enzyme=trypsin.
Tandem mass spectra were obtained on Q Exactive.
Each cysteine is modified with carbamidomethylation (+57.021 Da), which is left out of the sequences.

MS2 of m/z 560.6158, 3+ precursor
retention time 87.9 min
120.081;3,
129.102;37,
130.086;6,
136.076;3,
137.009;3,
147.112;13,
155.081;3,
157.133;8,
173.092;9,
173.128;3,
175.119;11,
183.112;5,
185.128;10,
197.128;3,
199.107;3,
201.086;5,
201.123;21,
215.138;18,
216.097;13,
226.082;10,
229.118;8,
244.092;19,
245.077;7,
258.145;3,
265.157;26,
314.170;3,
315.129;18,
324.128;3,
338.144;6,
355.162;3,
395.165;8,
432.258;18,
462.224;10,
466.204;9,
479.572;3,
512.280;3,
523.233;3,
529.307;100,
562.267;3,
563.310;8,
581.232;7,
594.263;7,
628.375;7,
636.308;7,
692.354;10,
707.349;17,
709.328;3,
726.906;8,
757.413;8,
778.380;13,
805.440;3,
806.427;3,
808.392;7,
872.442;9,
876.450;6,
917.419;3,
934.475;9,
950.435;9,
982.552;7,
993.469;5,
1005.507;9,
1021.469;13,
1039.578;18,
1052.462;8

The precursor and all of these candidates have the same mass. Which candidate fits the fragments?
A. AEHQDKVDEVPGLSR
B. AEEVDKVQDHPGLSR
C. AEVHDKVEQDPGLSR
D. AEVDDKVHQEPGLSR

Final answer: A, AEHQDKVDEVPGLSR. Matched b and y ions: 15 for A, 5 for B, 5 for C and 5 for D.

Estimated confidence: high
Matched peaks: a2+ = 173.092; y1+ = 175.119; b2+ = 201.086; GLS internal = 258.145; y5++ = 265.157; b3+ = 338.144; b6++ = 355.162; EHQ internal = 395.165; y4+ = 432.258; b4+ = 466.204; y5-NH3+ = 512.280; y5+ = 529.307; b5+ = 581.232; y6+ = 628.375; b6+ = 709.328; y7+ = 757.413; b7+ = 808.392; y8+ = 872.442; b9+ = 1052.462